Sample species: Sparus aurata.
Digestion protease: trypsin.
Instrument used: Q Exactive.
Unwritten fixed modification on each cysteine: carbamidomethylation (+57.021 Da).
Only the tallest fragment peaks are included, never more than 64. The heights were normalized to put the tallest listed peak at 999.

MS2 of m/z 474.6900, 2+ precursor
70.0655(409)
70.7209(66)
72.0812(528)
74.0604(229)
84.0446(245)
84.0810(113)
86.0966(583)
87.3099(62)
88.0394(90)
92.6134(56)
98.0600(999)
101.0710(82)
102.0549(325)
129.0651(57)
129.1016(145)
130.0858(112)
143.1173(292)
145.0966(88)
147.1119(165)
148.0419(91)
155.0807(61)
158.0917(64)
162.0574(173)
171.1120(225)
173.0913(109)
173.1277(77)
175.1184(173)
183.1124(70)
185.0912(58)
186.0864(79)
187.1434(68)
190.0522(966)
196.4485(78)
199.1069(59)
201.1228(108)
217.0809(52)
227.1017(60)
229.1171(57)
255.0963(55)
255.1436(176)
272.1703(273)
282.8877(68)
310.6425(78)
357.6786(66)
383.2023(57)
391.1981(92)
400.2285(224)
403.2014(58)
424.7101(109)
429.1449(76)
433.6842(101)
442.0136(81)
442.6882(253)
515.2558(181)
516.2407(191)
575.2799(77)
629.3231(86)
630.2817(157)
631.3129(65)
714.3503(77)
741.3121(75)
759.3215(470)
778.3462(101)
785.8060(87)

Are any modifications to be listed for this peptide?
Yes, namely acetylation on the N-terminus and oxidation on M1.

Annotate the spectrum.
y1 at 175.1184, y2 at 272.1703, y3 at 400.2285, y4 at 515.2558, y5 at 630.2817, y6 at 759.3215, b1 at 190.0522, y1-NH3 at 158.0917, y2-NH3 at 255.1436, y3-NH3 at 383.2023, y6-H2O at 741.3121, b2-CH4SO at 255.0963, a1 at 162.0574, parent-CH4SO++ at 442.6882, immonium P at 70.0655, immonium E-H2O at 84.0446, immonium D at 88.0394, immonium Q at 101.0710, immonium E at 102.0549

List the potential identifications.
[+42.0106]-M[+15.9949]EDDQPR 99%